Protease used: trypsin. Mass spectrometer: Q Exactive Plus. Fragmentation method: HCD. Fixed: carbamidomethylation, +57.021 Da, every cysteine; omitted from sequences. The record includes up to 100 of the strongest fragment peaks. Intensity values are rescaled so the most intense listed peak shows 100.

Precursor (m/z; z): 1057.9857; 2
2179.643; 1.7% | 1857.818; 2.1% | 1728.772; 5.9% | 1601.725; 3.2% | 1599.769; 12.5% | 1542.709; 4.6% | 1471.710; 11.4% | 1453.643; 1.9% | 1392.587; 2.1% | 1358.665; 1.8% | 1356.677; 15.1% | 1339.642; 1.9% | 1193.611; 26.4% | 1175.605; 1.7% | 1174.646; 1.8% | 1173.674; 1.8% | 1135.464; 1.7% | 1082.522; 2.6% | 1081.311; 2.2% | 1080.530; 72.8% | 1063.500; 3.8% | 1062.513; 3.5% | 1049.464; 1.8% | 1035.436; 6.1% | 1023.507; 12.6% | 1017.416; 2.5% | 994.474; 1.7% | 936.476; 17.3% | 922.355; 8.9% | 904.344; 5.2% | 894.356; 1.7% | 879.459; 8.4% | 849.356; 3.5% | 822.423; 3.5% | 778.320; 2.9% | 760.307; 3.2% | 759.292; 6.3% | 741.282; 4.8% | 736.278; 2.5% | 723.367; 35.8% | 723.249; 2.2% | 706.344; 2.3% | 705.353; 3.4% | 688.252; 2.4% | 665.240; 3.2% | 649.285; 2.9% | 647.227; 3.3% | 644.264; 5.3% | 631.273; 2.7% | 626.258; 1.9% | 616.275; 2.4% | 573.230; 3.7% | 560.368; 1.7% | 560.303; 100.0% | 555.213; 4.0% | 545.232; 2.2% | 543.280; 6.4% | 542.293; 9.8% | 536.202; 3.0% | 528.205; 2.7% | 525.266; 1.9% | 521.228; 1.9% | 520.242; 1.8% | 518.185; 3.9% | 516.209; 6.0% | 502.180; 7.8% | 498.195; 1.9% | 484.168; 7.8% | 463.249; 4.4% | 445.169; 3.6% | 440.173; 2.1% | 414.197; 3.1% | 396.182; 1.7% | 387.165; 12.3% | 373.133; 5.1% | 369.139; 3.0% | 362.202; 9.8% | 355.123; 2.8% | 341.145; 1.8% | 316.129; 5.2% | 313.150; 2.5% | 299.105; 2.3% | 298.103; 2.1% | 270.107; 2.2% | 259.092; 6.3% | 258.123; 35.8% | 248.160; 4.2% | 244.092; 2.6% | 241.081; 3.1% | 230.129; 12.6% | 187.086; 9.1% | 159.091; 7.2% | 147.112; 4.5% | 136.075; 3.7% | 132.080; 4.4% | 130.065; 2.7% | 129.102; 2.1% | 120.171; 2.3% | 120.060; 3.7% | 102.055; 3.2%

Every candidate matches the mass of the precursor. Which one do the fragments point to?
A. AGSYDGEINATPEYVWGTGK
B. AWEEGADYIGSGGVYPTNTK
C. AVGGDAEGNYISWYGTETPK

Answer B: AWEEGADYIGSGGVYPTNTK. Totals of matched b and y ions: 2 for A, 22 for B and 1 for C.

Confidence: 0.99
Peak identities: 102.055 -> imm(E) | 129.102 -> y1-H2O | 136.075 -> imm(Y) | 147.112 -> y1 | 159.091 -> imm(W) | 230.129 -> a2 | 241.081 -> int. EE-H2O | 244.092 -> int. GAD | 248.160 -> y2 | 258.123 -> b2 | 259.092 -> int. EE | 313.150 -> int. PTN | 316.129 -> int. WE | 362.202 -> y3 | 373.133 -> int. EGAD | 387.165 -> b3 | 414.197 -> int. PTNT | 445.169 -> int. WEE | 463.249 -> y4 | 498.195 -> b4-H2O | 516.209 -> b4 | 542.293 -> y5-H2O | 543.280 -> y5-NH3 | 545.232 -> a5 | 555.213 -> b5-H2O | 560.303 -> y5 | 573.230 -> b5 | 616.275 -> a6 | 626.258 -> b6-H2O | 644.264 -> b6 | 705.353 -> y6-H2O | 706.344 -> y6-NH3 | 723.367 -> y6 | 741.282 -> b7-H2O | 759.292 -> b7 | 879.459 -> y8 | 894.356 -> a8 | 904.344 -> b8-H2O | 922.355 -> b8 | 936.476 -> y9 | 1023.507 -> y10 | 1035.436 -> b9 | 1049.464 -> prec-NH3++ | 1062.513 -> y11-H2O | 1063.500 -> y11-NH3 | 1080.530 -> y11 | 1175.605 -> y12-H2O | 1193.611 -> y12 | 1339.642 -> y13-NH3 | 1356.677 -> y13 | 1471.710 -> y14 | 1599.769 -> y16